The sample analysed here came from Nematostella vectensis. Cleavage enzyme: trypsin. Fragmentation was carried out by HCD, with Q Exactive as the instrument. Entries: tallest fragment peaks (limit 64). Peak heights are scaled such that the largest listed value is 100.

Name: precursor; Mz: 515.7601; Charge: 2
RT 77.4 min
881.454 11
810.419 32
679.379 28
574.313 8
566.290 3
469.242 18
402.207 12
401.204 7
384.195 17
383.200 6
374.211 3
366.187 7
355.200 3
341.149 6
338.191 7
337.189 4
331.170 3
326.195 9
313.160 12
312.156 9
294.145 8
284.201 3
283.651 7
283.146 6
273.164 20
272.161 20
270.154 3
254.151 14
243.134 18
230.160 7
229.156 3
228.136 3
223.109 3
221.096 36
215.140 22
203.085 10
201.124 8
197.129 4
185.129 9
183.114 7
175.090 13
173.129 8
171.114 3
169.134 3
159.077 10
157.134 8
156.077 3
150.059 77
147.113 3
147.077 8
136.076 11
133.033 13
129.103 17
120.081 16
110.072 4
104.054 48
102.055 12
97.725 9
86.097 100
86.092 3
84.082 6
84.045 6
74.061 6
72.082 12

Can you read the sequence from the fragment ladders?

For the precursor at m/z 515.7601 in charge state 2+, the neutral mass is 1029.506 Da.

b series, read from the N-terminus, starting from a proton (1.007):
b ion 355.200: +354.193 = residues left unassigned
b ion 469.242: +114.042 = N
b ion 566.290: +97.048 = P
b ion 679.379: +113.089 = L/I
b ion 810.419: +131.040 = M
b ion 881.454: +71.035 = A
Spacing between the final b ion and MH+ minus water: 131.05 = M

That gives [354.193]NPLMAM; these steps do not settle the rest. Leu and Ile weigh the same, so both are written L.

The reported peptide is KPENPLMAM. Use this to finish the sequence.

354.193: KPE, 354.190 by calculation
Total: 1029.499 Da calculated, 1029.506 Da from the precursor.

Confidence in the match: 0.99
Peak annotations: 84.05 (immonium E-H2O), 84.08 (immonium K-NH3), 86.10 (immonium L/I), 102.06 (immonium E), 104.05 (immonium M), 150.06 (y1), 203.09 (y2-H2O), 221.10 (y2), 283.65 (b5 2+), 337.19 (b3-H2O), 341.15 (internal-PEN), 355.20 (b3), 469.24 (b4), 566.29 (b5), 679.38 (b6), 810.42 (b7), 881.45 (b8)